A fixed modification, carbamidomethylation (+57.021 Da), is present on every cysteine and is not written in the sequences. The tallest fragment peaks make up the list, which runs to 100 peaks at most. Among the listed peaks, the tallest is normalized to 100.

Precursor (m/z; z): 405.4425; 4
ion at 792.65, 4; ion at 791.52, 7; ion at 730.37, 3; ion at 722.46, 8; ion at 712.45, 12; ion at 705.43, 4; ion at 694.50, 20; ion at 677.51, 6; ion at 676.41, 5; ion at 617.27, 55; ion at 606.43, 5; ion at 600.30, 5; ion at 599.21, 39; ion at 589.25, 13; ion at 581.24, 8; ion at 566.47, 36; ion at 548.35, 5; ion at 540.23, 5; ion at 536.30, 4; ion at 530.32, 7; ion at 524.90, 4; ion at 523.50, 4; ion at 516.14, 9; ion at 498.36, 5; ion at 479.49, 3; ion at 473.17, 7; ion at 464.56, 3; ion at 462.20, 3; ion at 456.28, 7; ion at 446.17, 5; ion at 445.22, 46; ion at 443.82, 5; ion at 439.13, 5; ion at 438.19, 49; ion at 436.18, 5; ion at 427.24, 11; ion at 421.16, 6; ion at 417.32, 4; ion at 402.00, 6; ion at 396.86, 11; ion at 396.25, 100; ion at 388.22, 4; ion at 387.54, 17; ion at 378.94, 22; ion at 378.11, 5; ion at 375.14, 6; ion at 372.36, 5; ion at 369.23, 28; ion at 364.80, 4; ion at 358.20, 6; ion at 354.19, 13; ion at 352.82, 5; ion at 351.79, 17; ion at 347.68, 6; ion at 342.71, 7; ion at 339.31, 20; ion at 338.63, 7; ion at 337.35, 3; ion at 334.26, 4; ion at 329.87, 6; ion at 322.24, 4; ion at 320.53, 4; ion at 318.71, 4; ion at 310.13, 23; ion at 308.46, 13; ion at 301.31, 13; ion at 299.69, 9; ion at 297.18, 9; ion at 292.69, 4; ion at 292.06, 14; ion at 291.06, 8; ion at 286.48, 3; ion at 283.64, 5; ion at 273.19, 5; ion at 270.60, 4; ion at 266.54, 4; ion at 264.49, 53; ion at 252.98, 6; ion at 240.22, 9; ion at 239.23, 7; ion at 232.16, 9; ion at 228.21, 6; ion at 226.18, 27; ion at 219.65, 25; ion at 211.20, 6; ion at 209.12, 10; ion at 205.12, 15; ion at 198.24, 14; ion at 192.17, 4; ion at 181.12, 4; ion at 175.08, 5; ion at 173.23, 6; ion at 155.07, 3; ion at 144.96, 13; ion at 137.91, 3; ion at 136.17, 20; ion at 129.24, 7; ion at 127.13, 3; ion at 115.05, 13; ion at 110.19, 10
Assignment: TAHYGSLPQKS[Phospho]HGR
Probability: 99%
Mods: phosphorylation on S11
Calculated mass: 1617.7413 Da
Mass error: -0.3 ppm
Share of listed intensity explained: 47%
Taxon: Homo sapiens
Observed mass: 1617.741 Da
Interpreted peaks: 396.25 is y(7)-98^2, 617.27 is b(6), 438.19 is y(4)-98, 445.22 is y(7)^2, 599.21 is b(6)-18, 566.47 is y(5)-98, 369.23 is y(3), 219.65 is y(4)-98^2, 310.13 is b(3), 694.50 is b(12)^2 or y(6)-98, 136.17 is imm. Y, 292.06 is b(3)-18, 589.25 is a(6), 144.96 is a(2), 110.19 is imm. H, 232.16 is y(2), 530.32 is b(5), 473.17 is b(4), 173.23 is b(2), 600.30 is b(6)-18 13C, 175.08 is y(1), 439.13 is y(4)-98 13C, 730.37 is b(7)

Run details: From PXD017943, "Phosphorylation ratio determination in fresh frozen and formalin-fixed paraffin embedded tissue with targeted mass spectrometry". The sample was taken from Homo sapiens. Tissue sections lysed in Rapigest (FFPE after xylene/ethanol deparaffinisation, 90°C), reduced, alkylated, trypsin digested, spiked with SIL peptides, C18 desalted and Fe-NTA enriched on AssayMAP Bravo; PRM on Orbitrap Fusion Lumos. Spectrometer: Orbitrap Fusion Lumos. Fragment masses are of low resolution, good to about 0.5 m/z.